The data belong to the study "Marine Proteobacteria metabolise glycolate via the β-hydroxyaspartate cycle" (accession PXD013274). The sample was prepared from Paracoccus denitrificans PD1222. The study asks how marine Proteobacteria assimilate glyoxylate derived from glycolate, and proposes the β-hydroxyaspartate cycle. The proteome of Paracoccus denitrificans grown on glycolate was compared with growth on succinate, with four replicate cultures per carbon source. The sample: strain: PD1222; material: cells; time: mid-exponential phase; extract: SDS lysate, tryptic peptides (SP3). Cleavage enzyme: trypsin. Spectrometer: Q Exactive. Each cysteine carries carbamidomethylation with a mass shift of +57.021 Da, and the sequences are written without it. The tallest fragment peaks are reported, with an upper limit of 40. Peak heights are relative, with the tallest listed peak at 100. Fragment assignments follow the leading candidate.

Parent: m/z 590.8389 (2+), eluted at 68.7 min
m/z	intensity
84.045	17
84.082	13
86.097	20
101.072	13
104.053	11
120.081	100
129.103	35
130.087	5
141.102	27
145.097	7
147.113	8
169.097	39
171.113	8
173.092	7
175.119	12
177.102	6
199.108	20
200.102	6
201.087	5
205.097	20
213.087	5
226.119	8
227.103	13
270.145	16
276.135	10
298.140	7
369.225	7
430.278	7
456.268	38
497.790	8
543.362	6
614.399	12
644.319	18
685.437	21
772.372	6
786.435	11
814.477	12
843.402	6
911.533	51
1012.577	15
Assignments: [(175.119, "y1 +R"), (430.278, "y4 +AAI"), (543.362, "y5 +L"), (614.399, "y6 +A"), (685.437, "y7 +A"), (814.477, "y8 +E"), (911.533, "y9 +P"), (456.268, "y9(2+)"), (1012.577, "y10 +T"), (169.097, "b2 +AP"), (270.145, "b3 +T"), (497.790, "y10-H2O(2+)"), (141.102, "a2"), (171.113, "internal PT-CO"), (173.092, "internal EA-CO"), (199.108, "internal PT"), (201.087, "internal EA"), (227.103, "internal PE"), (298.140, "internal PEA"), (84.045, "E-H2O immonium"), (86.097, "L/I immonium")]
Peptide candidates:
1) APTPEAALAAIR [near certain]
Mods: none | Formula: C52H89N15O16 | Monoisotopic mass: 1179.6612 Da | Cleavages seen: 8 of 11 | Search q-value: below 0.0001 | Source protein: tRNA-dihydrouridine synthase (Pden_4131, A1B9K1) | Protein's organism: Paracoccus denitrificans | Order not fixed by the main ion series: A1-P2, A9-I11